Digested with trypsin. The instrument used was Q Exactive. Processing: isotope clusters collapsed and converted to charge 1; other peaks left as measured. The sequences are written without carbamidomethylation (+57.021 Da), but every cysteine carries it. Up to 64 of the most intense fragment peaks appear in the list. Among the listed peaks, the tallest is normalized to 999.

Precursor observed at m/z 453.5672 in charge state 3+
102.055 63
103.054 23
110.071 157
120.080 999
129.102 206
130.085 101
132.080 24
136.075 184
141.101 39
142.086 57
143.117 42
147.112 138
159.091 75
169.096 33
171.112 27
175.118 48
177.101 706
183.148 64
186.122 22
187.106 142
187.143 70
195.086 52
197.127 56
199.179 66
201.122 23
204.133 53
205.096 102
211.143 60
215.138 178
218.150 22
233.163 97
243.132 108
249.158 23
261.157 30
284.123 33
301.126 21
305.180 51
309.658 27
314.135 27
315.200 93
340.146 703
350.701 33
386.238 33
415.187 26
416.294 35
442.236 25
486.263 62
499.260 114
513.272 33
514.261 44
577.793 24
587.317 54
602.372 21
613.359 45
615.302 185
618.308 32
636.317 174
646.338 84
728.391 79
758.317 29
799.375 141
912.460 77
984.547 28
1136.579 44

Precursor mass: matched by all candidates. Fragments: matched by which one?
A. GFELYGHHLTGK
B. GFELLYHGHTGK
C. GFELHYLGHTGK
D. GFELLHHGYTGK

B, sequence GFELLYHGHTGK.

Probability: 99%
Peak annotations: 120.080 = immonium F | 177.101 = a2 | 129.102 = y1-18 | 136.075 = immonium Y | 215.138 = EL-28 internal | 636.317 = y6 | 110.071 = immonium H | 187.106 = y2-17 | 799.375 = y7 | 147.112 = y1 | 499.260 = y5 | 243.132 = EL internal | 205.096 = b2 | 130.085 = y1-17 | 912.460 = y8 | 102.055 = immonium E | 204.133 = y2 | 195.086 = HG internal | 305.180 = y3 | 1136.579 = y10-18 | 513.272 = y9(2+) | 618.308 = y6-18 | 309.658 = y6-18(2+) | 442.236 = y4 | 577.793 = y10(2+) | 186.122 = y2-18 | 301.126 = YH internal